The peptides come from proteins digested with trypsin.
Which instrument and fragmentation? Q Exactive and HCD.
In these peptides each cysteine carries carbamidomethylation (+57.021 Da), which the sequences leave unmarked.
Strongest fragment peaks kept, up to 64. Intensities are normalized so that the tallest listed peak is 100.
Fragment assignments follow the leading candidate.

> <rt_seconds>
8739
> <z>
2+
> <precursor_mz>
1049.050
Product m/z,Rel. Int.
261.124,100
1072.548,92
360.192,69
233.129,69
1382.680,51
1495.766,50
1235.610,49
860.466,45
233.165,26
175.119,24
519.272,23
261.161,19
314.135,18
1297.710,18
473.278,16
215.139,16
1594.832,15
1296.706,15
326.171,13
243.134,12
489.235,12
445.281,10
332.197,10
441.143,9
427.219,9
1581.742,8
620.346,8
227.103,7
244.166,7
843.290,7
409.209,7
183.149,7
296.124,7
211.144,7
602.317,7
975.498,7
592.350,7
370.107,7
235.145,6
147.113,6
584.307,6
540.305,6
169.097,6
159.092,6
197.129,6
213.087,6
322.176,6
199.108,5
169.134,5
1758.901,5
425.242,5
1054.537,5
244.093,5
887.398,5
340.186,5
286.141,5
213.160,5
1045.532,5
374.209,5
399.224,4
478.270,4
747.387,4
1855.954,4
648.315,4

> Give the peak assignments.
y1 (175.119); y4 (519.272); y5 (648.315); y6 (747.387); y7 (860.466); y8 (975.498); y9 (1072.548); y10 (1235.610); y11 (1382.680); y12 (1495.766); y13 (1594.832); b2 (243.134); b3 (340.186); b5 (602.317); y9-H2O (1054.537); b3-H2O (322.176); b5-H2O (584.307); a2 (215.139); int IP-CO (183.149); int IP (211.144); int PD (213.087); int VL (213.160); int PY-CO (233.129); int LF-CO (233.165); int EN (244.093); int PY (261.124); int LF (261.161); int PDL (326.171); int PYV (360.192); int IPY (374.209); int PDLV (425.242); int IPYV (473.278); int YPDL (489.235); int PYVLF (620.346)

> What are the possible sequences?
EIPYVLFYPDLVENVMR (0.90)

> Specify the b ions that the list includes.
b2, b3 and b5.

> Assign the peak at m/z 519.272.
Assignment for m/z 519.272: y4, i.e. the last 4 residues (NVMR), charge 1+.

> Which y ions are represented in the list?
y1, y4, y5, y6, y7, y8, y9, y10, y11, y12 and y13.

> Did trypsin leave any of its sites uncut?
None were missed.